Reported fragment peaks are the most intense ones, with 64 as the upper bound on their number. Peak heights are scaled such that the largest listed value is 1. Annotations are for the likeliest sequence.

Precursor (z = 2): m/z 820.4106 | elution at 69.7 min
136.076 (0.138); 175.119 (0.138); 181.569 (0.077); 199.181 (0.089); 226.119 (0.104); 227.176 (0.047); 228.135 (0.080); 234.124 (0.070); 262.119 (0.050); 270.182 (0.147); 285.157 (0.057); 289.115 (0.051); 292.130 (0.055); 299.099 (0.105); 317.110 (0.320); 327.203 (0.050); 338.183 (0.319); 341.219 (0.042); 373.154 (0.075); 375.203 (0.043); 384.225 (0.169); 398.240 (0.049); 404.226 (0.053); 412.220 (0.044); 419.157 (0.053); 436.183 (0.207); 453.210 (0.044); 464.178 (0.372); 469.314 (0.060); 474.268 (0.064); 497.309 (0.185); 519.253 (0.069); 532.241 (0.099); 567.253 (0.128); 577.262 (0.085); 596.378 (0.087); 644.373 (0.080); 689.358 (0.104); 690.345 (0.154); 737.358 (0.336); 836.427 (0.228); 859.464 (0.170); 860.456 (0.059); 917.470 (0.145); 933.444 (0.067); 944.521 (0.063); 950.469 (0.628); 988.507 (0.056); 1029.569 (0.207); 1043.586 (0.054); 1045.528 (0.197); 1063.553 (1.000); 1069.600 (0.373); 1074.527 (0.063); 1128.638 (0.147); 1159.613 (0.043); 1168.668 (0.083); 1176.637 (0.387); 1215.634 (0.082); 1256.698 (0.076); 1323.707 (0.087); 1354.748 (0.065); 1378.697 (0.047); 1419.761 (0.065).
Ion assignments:
- 175.119: y1
- 338.183: y2
- 453.210: y3
- 567.253: y4
- 737.358: y5
- 836.427: y6
- 950.469: y7
- 1063.553: y8
- 1176.637: y9
- 1323.707: y10
- 317.110: b3
- 464.178: b4
- 577.262: b5
- 690.345: b6
- 436.183: y3-NH3
- 933.444: y7-NH3
- 1159.613: y9-NH3
- 299.099: b3-H2O
- 289.115: a3
- 199.181: int(IL-CO)
- 227.176: int(IL)
- 228.135: int(LN)
- 234.124: int(NF-CO)
- 262.119: int(NF)
- 270.182: int(VK(+42.01))
- 285.157: int(K(+42.01)N)
- 327.203: int(LNV)
- 341.219: int(ILN)
- 375.203: int(NFI)
- 384.225: int(NVK(+42.01))
- 497.309: int(LNVK(+42.01))
- 136.076: immonium Y
Possible identities:
1) DSNFILNVK(+42.01)NDYR | high, 99%
Modifications: acetylation on K9 | Molecular formula: C72H110N20O24 | Theoretical neutral mass: 1638.8002 Da | Explained intensity: 66% | Bond coverage: 10 of 12 | From protein: FACT complex subunit SPT16 (SPT16, P32558) | Location: 374-386 | Species: Saccharomyces cerevisiae

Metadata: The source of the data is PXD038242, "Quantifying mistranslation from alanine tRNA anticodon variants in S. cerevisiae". The specimen is from Saccharomyces cerevisiae. Sample details: material: cells; medium: medium lacking leucine and uracil. Cleavage enzyme: trypsin. How were the spectra acquired? On Orbitrap Eclipse, using HCD.